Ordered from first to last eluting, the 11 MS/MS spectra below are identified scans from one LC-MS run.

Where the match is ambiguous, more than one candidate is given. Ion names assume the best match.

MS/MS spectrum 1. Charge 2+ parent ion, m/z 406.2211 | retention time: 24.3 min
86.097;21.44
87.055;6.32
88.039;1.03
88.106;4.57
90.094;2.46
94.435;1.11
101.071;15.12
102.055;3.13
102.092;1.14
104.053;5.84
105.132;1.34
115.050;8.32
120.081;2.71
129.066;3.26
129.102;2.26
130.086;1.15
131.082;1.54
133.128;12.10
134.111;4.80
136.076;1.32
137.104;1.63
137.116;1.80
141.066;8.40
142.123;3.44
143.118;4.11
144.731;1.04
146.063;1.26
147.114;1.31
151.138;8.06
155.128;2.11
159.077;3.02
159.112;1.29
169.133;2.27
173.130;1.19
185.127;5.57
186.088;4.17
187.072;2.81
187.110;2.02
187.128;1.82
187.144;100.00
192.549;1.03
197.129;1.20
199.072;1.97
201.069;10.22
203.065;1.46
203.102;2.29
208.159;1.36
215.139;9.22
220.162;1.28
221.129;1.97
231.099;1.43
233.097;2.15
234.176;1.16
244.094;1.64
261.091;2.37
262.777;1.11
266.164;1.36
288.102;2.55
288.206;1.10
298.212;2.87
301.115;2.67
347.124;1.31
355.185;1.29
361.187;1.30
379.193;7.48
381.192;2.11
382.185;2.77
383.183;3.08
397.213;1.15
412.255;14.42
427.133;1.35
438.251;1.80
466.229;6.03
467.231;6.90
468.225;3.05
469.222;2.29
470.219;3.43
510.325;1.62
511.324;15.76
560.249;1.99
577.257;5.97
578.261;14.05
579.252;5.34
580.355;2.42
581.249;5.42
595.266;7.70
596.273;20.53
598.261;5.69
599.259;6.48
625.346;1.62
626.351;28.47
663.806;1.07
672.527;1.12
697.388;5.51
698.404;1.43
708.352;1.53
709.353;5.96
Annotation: 185.127 y1 | 298.212 y2 | 412.255 y3 | 511.324 y4 | 626.351 y5 | 697.388 y6 | 115.050 b2 | 186.088 b3 | 301.115 b4 | 87.055 a2 | 397.213 parent-H2O++ | 244.094 int. GAD | 86.097 imm(L/I) | 88.039 imm(D)
Peptide call: GGADVNIR[+10.0083]
Confidence in the match: 99%
Backbone bonds with an ion: 6 of 7

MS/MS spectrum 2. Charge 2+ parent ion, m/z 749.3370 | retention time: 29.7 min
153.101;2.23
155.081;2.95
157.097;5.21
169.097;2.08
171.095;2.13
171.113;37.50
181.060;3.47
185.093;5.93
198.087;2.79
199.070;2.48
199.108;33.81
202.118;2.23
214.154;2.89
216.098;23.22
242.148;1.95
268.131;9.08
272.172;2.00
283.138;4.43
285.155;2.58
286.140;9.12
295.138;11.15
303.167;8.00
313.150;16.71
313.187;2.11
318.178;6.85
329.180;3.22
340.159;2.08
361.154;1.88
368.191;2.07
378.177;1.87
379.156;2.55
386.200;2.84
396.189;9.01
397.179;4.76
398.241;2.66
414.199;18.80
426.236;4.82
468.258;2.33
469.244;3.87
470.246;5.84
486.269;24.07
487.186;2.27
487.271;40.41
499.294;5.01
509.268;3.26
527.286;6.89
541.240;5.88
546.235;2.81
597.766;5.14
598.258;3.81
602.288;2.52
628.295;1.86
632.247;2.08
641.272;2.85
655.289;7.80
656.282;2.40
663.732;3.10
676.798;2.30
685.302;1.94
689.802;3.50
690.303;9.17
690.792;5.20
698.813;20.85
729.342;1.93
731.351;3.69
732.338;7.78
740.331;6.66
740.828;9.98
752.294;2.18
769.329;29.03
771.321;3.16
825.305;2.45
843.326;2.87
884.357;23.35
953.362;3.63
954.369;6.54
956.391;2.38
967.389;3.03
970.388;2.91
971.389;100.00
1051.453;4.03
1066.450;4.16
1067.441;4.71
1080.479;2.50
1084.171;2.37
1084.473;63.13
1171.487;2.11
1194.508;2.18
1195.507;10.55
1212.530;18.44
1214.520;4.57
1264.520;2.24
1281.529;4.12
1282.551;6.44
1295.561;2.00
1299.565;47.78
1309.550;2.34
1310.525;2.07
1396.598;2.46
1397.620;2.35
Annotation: 313.187 y2 | 541.240 y3 | 655.289 y4 | 769.329 y5 | 884.357 y6 | 971.389 y7 | 1084.473 y8 | 1212.530 y9 | 1299.565 y10 | 698.813 y11++ | 199.108 b2 | 286.140 b3 | 414.199 b4 | 527.286 b5 | 729.342 b7 | 954.369 y7-NH3 | 1067.441 y8-NH3 | 1195.507 y9-NH3 | 597.766 y9-H2O++ | 598.258 y9-NH3++ | 689.802 y11-H2O++ | 690.303 y11-NH3++ | 268.131 b3-H2O | 396.189 b4-H2O | 509.268 b5-H2O | 171.113 a2 | 740.331 parent-H2O++ | 740.828 parent-NH3++ | 157.097 int. PS-CO | 185.093 int. PS | 198.087 int. SQ-H2O | 214.154 int. QL-CO | 216.098 int. SQ | 242.148 int. QL | 295.138 int. PSQ-H2O | 313.150 int. PSQ | 329.180 int. SQL | 426.236 int. PSQL | 628.295 int. PSQLSD
Peptide call: TPSQLSDNNC[+125.0477]R[+10.0083]Q
Confidence in the match: 90%

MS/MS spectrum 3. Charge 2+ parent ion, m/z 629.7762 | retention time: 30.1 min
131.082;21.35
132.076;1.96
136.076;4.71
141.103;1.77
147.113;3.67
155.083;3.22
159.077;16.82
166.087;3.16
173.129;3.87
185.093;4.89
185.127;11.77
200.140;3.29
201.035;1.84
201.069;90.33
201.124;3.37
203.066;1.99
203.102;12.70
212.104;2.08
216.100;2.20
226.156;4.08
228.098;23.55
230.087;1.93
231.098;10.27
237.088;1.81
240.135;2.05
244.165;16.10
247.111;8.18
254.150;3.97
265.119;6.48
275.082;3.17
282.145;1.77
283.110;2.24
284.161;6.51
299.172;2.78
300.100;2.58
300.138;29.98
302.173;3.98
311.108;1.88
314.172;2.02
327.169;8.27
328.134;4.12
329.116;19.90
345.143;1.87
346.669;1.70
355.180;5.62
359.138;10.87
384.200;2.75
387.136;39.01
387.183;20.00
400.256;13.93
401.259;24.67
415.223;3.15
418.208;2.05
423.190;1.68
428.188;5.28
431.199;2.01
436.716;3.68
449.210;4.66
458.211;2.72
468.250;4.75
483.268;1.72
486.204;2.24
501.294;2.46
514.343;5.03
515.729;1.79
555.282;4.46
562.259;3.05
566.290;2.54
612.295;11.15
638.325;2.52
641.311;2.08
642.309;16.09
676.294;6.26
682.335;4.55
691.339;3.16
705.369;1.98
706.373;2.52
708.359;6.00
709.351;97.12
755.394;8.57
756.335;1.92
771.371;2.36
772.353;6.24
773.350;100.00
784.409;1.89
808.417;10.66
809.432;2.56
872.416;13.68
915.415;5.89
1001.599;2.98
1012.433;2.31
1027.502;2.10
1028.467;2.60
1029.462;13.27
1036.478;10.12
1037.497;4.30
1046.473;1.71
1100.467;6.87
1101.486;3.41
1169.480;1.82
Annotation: 185.127 y1 | 314.172 y2 | 415.223 y3 | 562.259 y4 | 676.294 y5 | 773.350 y6 | 387.183 y6++ | 872.416 y7 | 436.716 y7++ | 1100.467 y8 | 159.077 b2 | 387.136 b3 | 486.204 b4 | 709.351 y6-CH4SO | 756.335 y6-NH3 | 355.180 y6-CH4SO++ | 808.417 y7-CH4SO | 1036.478 y8-CH4SO | 131.082 a2 | 359.138 a3 | 458.211 a4
Peptide call: SAC[+125.0477]VPNM[+15.9949]TER[+10.0083]
Confidence in the match: 90%

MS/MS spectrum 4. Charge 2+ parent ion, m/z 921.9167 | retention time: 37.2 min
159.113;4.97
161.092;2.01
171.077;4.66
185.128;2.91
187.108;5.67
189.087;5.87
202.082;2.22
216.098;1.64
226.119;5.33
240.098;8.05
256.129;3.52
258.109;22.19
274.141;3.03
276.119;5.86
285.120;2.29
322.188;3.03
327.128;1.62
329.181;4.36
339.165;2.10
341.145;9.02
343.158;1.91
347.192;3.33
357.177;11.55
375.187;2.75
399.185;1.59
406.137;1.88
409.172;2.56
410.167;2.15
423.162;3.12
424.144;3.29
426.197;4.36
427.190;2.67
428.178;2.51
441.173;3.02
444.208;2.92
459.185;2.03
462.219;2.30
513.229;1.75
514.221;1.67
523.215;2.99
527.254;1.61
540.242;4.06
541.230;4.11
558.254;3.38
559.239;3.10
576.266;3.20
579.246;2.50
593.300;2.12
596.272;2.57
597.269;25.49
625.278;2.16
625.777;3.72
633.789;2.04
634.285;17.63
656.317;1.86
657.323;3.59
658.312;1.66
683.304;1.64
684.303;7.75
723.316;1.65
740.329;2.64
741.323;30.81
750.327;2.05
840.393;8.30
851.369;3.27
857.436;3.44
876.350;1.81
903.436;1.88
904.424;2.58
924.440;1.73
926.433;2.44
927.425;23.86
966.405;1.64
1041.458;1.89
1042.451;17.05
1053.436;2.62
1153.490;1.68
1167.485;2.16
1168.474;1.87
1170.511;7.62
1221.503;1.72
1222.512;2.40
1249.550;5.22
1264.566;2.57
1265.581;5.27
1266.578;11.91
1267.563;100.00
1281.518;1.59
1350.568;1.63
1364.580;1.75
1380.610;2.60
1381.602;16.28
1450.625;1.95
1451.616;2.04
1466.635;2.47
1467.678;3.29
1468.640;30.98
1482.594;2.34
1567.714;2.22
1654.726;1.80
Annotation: 185.128 y1 | 597.269 y4 | 684.303 y5 | 741.323 y6 | 840.393 y7 | 927.425 y8 | 1042.451 y9 | 1170.511 y10 | 1267.563 y11 | 634.285 y11++ | 1381.602 y12 | 1468.640 y13 | 1567.714 y14 | 1654.726 y15 | 189.087 b2 | 276.119 b3 | 375.187 b4 | 462.219 b5 | 576.266 b6 | 723.316 y6-H2O | 1153.490 y10-NH3 | 1249.550 y11-H2O | 625.278 y11-H2O++ | 625.777 y11-NH3++ | 1364.580 y12-NH3 | 1450.625 y13-H2O | 1451.616 y13-NH3 | 171.077 b2-H2O | 258.109 b3-H2O | 357.177 b4-H2O | 444.208 b5-H2O | 558.254 b6-H2O | 559.239 b6-NH3 | 161.092 a2 | 347.192 a4 | 159.113 int. SV-CO | 187.108 int. SV | 202.082 int. SN | 226.119 int. PQ | 256.129 int. SSV-H2O | 274.141 int. SSV | 341.145 int. PQD | 428.178 int. PQDS
Peptide call: TSSVSNPQDSVGSPC[+125.0477]SR[+10.0083]
Confidence in the match: 90%

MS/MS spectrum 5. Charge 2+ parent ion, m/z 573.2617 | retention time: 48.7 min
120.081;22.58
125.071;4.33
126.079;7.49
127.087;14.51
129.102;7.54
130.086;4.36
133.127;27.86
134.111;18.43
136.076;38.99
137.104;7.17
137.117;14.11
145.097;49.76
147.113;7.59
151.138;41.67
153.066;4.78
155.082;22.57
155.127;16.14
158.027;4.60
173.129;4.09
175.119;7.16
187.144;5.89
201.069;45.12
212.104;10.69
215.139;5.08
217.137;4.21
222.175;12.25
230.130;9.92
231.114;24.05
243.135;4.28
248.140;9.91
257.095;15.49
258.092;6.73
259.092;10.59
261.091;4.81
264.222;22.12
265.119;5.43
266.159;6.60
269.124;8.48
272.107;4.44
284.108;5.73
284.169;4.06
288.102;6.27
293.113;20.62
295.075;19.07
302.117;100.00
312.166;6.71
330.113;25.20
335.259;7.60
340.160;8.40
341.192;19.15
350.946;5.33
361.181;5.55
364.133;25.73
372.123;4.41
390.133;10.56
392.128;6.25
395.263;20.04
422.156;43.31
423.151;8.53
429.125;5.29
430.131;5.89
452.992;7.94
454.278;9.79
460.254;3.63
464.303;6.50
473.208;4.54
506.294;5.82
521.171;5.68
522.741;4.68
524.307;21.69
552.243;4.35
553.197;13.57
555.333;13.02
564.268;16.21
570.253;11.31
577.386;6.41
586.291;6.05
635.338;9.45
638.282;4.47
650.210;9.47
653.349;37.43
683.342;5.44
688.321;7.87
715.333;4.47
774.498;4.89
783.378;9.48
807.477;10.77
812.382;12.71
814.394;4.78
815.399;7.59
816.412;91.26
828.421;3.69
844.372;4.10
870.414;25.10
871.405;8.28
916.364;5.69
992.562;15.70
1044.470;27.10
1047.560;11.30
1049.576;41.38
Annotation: 151.138 y1 | 264.222 y2 | 395.263 y3 | 524.307 y4 | 653.349 y5 | 816.412 y6 | 1044.470 y7 | 522.741 y7++ | 330.113 b2 | 133.127 y1-H2O | 134.111 y1-NH3 | 506.294 y4-H2O | 635.338 y5-H2O | 302.117 a2 | 372.123 int. EEM-H2O | 390.133 int. EEM | 422.156 int. YEE | 521.171 int. C[+125.0477]YE | 553.197 int. YEEM | 650.210 int. C[+125.0477]YEE | 136.076 imm(Y)
Peptide call: TC[+125.0477]YEEMLK[+4.0251]
Confidence in the match: 90%

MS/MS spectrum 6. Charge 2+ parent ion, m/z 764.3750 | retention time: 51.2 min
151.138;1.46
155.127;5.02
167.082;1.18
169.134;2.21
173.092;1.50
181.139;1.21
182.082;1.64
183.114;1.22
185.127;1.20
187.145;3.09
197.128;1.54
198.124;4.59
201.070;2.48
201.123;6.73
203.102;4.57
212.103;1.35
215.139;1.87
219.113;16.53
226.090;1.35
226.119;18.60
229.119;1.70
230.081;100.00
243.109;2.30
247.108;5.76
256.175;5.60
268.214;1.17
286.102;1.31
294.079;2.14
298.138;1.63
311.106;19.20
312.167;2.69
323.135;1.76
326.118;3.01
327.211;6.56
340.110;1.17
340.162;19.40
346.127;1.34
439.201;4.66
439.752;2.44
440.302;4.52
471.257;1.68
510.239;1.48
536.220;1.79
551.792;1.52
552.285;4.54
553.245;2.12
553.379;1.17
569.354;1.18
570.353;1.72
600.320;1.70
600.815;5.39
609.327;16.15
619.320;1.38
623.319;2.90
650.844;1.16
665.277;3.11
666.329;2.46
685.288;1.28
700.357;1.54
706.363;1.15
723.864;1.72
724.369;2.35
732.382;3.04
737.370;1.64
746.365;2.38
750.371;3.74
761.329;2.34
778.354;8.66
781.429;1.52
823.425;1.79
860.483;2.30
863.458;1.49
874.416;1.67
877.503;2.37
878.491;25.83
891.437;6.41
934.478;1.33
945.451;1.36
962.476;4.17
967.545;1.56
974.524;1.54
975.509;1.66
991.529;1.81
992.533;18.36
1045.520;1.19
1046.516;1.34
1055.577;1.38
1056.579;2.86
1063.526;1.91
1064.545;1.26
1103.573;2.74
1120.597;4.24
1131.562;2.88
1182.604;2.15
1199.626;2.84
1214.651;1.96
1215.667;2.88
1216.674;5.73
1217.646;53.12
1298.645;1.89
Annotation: 155.127 y1 | 256.175 y2 | 327.211 y3 | 440.302 y4 | 553.379 y5 | 781.429 y6 | 878.491 y7 | 439.752 y7++ | 992.533 y8 | 1120.597 y9 | 1217.646 y10 | 609.327 y10++ | 311.106 b2 | 536.220 b4 | 860.483 y7-H2O | 974.524 y8-H2O | 975.509 y8-NH3 | 1103.573 y9-NH3 | 551.792 y9-H2O++ | 552.285 y9-NH3++ | 1199.626 y10-H2O | 600.320 y10-H2O++ | 600.815 y10-NH3++ | 247.108 b2-CH4SO | 732.382 parent-CH4SO++ | 340.162 int. PQN | 439.201 int. PC[+125.0477]I | 553.245 int. NPC[+125.0477]I | 623.319 int. PC[+125.0477]IIA | 665.277 int. PQNPC[+125.0477] | 724.369 int. PC[+125.0477]IIAT | 778.354 int. PQNPC[+125.0477]I
Peptide call: YM[+15.9949]PQNPC[+125.0477]IIATK[+8.0142]
Confidence in the match: 90%

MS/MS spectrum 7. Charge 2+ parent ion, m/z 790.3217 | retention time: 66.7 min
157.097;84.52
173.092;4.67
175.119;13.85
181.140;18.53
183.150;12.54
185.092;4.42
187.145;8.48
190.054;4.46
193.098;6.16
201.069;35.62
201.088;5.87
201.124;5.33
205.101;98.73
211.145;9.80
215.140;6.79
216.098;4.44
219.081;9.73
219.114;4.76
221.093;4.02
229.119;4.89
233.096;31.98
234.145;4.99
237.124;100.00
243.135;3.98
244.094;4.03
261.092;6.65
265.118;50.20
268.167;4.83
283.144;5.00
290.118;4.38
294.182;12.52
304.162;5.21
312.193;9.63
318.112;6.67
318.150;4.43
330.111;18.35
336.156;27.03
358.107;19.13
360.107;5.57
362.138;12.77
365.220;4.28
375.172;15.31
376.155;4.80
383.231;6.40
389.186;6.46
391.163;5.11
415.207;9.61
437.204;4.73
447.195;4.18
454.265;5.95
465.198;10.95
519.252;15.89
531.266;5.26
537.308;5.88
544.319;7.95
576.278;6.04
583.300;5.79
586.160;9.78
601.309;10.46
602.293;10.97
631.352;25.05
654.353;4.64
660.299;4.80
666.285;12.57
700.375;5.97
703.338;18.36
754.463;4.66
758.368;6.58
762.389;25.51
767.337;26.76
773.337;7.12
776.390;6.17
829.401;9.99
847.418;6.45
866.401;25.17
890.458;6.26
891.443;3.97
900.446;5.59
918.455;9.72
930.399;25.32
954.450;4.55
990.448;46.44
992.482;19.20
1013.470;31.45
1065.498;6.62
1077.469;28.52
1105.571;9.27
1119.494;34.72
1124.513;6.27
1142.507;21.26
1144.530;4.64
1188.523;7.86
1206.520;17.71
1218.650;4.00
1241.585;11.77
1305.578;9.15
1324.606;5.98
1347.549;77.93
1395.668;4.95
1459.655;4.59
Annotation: 181.140 y1 | 544.319 y4 | 631.352 y5 | 762.389 y6 | 990.448 y7 | 1119.494 y8 | 1347.549 y9 | 233.096 b2 | 205.101 a2 | 586.160 int. C[+125.0477]EC[+125.0477]
Peptide call: TMC[+125.0477]EC[+125.0477]MSSYLR[+6.0201]
Confidence in the match: 90%

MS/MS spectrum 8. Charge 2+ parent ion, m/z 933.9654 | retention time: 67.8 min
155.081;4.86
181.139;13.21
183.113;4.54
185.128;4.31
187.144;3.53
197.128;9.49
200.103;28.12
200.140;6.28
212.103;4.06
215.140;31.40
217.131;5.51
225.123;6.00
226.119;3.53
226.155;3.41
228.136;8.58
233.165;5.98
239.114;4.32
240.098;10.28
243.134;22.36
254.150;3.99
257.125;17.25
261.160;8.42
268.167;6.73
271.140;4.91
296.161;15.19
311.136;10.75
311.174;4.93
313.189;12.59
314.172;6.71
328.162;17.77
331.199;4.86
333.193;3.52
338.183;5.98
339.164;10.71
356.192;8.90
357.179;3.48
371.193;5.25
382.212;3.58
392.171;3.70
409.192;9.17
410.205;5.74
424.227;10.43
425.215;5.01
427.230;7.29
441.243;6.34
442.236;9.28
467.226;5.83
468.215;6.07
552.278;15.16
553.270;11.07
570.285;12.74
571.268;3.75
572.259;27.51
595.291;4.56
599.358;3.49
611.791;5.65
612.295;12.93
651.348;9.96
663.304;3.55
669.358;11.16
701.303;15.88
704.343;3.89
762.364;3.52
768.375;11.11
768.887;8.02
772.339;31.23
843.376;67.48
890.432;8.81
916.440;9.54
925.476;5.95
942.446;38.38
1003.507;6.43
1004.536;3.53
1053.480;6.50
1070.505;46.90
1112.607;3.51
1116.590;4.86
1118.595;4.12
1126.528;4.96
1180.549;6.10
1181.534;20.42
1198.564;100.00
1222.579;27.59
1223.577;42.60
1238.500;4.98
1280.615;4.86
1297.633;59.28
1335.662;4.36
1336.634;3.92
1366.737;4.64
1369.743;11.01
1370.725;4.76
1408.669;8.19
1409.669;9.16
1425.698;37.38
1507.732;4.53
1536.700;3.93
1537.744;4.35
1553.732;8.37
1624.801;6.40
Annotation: 181.139 y1 | 572.259 y3 | 701.303 y4 | 772.339 y5 | 843.376 y6 | 942.446 y7 | 1070.505 y8 | 1198.564 y9 | 1297.633 y10 | 1425.698 y11 | 1624.801 y13 | 243.134 b2 | 314.172 b3 | 570.285 b5 | 669.358 b6 | 925.476 b8 | 392.171 y2-NH3 | 1053.480 y8-NH3 | 1180.549 y9-H2O | 1181.534 y9-NH3 | 1280.615 y10-NH3 | 1408.669 y11-NH3 | 704.343 y11-H2O++ | 768.375 y12-H2O++ | 225.123 b2-H2O | 296.161 b3-H2O | 552.278 b5-H2O | 651.348 b6-H2O | 215.140 a2 | 185.128 int. LA | 200.103 int. AQ | 200.140 int. QV-CO | 228.136 int. QV | 257.125 int. QQ | 313.189 int. LAQ | 328.162 int. AQQ | 356.192 int. QQV | 371.193 int. VAAE | 427.230 int. AQQV | 441.243 int. LAQQ | 1409.669 y11-NH3 isotope
Peptide call: ELAQQVQQVAAEYC[+125.0477]R[+6.0201]
Confidence in the match: 90%

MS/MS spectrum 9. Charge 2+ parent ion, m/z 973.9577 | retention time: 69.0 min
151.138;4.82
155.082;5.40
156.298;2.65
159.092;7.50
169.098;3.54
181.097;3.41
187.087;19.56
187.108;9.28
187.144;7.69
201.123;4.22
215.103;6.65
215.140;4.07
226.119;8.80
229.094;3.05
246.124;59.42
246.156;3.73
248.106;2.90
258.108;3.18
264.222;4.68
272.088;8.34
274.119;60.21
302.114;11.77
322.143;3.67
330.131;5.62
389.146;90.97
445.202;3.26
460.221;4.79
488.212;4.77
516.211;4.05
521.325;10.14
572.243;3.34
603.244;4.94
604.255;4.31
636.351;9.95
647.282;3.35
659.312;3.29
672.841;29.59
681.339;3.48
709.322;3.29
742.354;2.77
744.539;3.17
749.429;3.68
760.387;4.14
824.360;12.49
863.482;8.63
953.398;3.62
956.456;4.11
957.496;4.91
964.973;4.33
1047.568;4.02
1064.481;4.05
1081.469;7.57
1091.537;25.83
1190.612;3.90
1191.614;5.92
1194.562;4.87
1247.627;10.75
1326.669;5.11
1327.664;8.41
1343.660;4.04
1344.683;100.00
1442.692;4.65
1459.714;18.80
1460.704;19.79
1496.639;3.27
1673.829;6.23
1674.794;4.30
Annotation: 151.138 y1 | 264.222 y2 | 521.325 y4 | 636.351 y5 | 749.429 y6 | 863.482 y7 | 1091.537 y8 | 1190.612 y9 | 1247.627 y10 | 1344.683 y11 | 672.841 y11++ | 1459.714 y12 | 1673.829 y14 | 274.119 b2 | 389.146 b3 | 488.212 b4 | 603.244 b5 | 1326.669 y11-H2O | 1327.664 y11-NH3 | 1442.692 y12-NH3 | 246.124 a2 | 460.221 a4 | 155.082 int. PG | 187.108 int. DV-CO | 215.103 int. DV | 258.108 int. EQ | 302.114 int. WD | 330.131 int. DVD | 516.211 int. WDVD | 159.092 imm(W)
Peptide call: SWDVDPGVC[+125.0477]NLDEQLK[+4.0251]
Confidence in the match: 90%

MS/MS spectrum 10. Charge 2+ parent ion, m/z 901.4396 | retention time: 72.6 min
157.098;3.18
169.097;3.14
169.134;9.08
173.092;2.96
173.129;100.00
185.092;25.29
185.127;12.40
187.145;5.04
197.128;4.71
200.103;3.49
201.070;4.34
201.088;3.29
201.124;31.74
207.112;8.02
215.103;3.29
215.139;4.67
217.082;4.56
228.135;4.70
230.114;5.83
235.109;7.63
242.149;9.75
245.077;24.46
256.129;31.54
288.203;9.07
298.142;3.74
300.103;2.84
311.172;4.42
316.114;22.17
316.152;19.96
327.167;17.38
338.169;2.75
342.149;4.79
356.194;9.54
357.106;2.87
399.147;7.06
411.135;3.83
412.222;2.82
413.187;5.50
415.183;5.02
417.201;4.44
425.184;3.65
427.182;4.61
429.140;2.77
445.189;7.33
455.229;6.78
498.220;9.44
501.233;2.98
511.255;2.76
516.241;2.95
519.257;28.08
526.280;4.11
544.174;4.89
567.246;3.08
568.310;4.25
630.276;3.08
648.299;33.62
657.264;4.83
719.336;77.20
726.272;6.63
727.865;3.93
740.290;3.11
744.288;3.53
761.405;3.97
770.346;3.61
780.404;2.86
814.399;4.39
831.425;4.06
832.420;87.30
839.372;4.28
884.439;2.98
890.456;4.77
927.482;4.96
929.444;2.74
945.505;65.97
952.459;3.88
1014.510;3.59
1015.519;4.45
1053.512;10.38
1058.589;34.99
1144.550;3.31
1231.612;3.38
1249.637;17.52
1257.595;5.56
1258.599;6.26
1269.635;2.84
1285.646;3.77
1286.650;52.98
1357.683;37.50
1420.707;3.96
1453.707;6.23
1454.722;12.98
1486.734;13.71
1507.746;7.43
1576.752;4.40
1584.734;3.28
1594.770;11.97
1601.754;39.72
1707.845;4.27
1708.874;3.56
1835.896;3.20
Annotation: 185.127 y1 | 242.149 y2 | 356.194 y3 | 519.257 y4 | 648.299 y5 | 719.336 y6 | 832.420 y7 | 945.505 y8 | 1058.589 y9 | 1286.650 y10 | 1357.683 y11 | 1486.734 y12 | 1601.754 y13 | 201.124 b2 | 316.152 b3 | 445.189 b4 | 744.288 b6 | 1584.734 y13-NH3 | 298.142 b3-H2O | 427.182 b4-H2O | 498.220 b5-H2O | 726.272 b6-H2O | 173.129 a2 | 417.201 a4 | 173.092 int. EA-CO | 201.088 int. EA | 215.103 int. VD | 217.082 int. DE-CO | 245.077 int. DE | 300.103 int. AC[+125.0477] | 316.114 int. DEA | 342.149 int. C[+125.0477]L | 413.187 int. AC[+125.0477]L | 415.183 int. VDEA | 544.174 int. DEAC[+125.0477]
Peptide call: TVDEAC[+125.0477]LLLAEYNGR[+10.0083]
Confidence in the match: 90%

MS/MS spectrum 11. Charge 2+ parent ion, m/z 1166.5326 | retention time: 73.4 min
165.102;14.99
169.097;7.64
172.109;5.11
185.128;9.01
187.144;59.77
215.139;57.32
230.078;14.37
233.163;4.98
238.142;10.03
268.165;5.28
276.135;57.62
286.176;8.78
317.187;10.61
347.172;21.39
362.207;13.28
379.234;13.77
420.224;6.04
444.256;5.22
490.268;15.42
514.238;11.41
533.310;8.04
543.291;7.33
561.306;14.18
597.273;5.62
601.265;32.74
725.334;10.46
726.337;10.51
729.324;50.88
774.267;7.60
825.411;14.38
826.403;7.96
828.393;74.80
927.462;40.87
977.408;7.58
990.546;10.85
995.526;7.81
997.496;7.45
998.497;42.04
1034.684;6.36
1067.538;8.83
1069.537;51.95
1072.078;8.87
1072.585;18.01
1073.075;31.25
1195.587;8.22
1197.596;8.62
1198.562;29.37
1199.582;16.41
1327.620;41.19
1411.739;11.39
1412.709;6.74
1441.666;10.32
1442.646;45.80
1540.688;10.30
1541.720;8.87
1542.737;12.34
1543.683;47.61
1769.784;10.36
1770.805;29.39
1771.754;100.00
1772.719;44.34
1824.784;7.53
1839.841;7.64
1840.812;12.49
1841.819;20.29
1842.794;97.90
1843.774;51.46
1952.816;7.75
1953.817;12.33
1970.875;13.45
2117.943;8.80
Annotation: 185.128 y1 | 286.176 y2 | 514.238 y3 | 601.265 y4 | 729.324 y5 | 828.393 y6 | 927.462 y7 | 998.497 y8 | 1069.537 y9 | 1327.620 y11 | 1442.646 y12 | 1543.683 y13 | 1771.754 y14 | 1842.794 y15 | 215.139 b2 | 362.207 b3 | 490.268 b4 | 561.306 b5 | 268.165 y2-H2O | 1824.784 y15-H2O | 1953.817 y16-NH3 | 977.408 y16-NH3++ | 543.291 b5-H2O | 187.144 a2 | 533.310 a5 | 276.135 int. FQ | 347.172 int. FQA
Peptide call: TLFQAC[+125.0477]TDEEAAVVQSC[+125.0477]TR[+10.0083]
Confidence in the match: 90%

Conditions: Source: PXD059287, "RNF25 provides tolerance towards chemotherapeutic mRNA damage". Sample species: Homo sapiens. The study asks how cells tolerate RNA damage caused by the chemotherapeutic nucleoside analogue azacytidine, and identifies RNF25 as a resistance factor and GCN1/GCN2 as mediators of the integrated stress response. Triple-SILAC-labelled HAP1 cells of different genotypes (control AAVS, RNF25, GCN1 or GCN2 knockout) were treated with cytidine or azacytidine for 4 hours. Labels were pooled, and ubiquitylome (diGly) and phosphoproteome enrichments were analysed. Recorded for this sample: strain: HAP1; material: cells; dose: 5 µM; time: 4 hours; extract: diGly (ubiquitin remnant) peptide enrichment. Protease for the digest: trypsin. Instrument: Q Exactive Plus; fragmentation: HCD.